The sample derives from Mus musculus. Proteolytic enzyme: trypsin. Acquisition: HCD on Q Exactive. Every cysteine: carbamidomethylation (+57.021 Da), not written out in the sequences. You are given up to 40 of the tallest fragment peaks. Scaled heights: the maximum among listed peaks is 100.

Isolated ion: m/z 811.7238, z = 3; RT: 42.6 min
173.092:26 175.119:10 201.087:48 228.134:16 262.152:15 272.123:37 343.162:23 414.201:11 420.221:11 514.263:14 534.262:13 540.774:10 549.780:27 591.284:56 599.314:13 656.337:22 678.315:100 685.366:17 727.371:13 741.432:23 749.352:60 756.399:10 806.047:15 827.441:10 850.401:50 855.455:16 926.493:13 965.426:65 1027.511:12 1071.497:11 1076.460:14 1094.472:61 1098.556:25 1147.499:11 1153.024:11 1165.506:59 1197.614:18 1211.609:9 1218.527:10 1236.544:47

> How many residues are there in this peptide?
25 residues long.

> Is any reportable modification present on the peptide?
Yes, as follows: a diglycine remnant of ubiquitin on K6.

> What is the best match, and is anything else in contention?
AEAAAK[+114.0429]AQTAAVAAEDTASGNSASR
Match confidence: high, 99%

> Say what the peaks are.
173.092 → a2
175.119 → y1
201.087 → b2
262.152 → y2
272.123 → b3
343.162 → b4
414.201 → b5
420.221 → y4
514.263 → b10^2
534.262 → y5
540.774 → b11-18^2
549.780 → b11^2
591.284 → y6
599.314 → b12^2
656.337 → b6
678.315 → y7
727.371 → b7
749.352 → y8
806.047 → parent-17^3
850.401 → y9
965.426 → y10
1027.511 → b10
1076.460 → y11-18
1094.472 → y11
1098.556 → b11
1147.499 → y12-18
1165.506 → y12
1197.614 → b12
1218.527 → y13-18
1236.544 → y13

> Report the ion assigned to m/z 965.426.
The peak at m/z 965.426 is assigned to y10, which represents the last 10 residues (DTASGNSASR), charge 1+.

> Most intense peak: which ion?
The ion observed at m/z 678.315 is y7. It represents the last 7 residues (SGNSASR), charge 1+.